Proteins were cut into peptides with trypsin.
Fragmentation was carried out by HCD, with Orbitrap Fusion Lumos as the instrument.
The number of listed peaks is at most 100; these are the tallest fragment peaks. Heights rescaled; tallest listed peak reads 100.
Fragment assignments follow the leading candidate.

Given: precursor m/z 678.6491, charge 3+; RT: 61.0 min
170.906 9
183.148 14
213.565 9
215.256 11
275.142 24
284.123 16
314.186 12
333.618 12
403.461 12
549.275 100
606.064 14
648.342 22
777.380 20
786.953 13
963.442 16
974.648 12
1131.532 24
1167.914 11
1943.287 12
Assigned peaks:
549.275	y4
275.142	y4²⁺
648.342	y5
777.380	y6
963.442	y8
1131.532	y10
284.123	internal-PAD
Possible peptides:
1) GDDEPIYLPADAEVPYNR	high
Mods: none
Elemental formula: C90H132N22O32
Monoisotopic mass: 2032.9378 Da
Matched intensity: 61%
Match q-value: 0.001
Order taken from the database: G1-L8, P9-A10, D11-A12, P15-R18